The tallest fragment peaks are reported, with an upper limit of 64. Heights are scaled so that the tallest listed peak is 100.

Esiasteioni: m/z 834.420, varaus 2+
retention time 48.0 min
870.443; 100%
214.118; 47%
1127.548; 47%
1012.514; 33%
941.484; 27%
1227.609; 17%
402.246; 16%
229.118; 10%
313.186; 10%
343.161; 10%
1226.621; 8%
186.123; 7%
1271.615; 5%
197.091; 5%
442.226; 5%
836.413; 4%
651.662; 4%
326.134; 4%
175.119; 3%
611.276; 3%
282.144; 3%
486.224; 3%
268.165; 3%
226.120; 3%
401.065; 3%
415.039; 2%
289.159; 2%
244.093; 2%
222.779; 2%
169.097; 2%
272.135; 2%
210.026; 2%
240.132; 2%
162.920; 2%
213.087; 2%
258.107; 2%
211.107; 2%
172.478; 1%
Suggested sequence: VNVEVDAAPQQDLNR 99%
Mods: none
Chemical formula: C69H114N22O26
Explained intensity: 85%
Cleavages seen: 10 of 14
Precursor neutral mass: 1666.825 Da
Termini: one end was not made by the enzyme
Order not fixed by the main ion series: V1-N2, P9-D12
Fragment matches:
m/z 169.097: int AP
m/z 175.119: y1
m/z 186.123: a2
m/z 197.091: b2-NH3
m/z 211.107: int VE-H2O
m/z 214.118: b2
m/z 226.120: int PQ
m/z 229.118: int VE
m/z 240.132: int AAP
m/z 244.093: int QD
m/z 258.107: int DAA
m/z 272.135: y2-NH3
m/z 289.159: y2
m/z 313.186: b3
m/z 343.161: int NVE
m/z 402.246: y3
m/z 442.226: b4
m/z 870.443: y7
m/z 941.484: y8
m/z 1012.514: y9
m/z 1127.548: y10
m/z 1226.621: y11

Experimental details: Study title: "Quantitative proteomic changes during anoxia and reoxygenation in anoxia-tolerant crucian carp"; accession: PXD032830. The sample: organism: Carassius carassius. Proteins were digested with trypsin. Analysis was carried out on Q Exactive.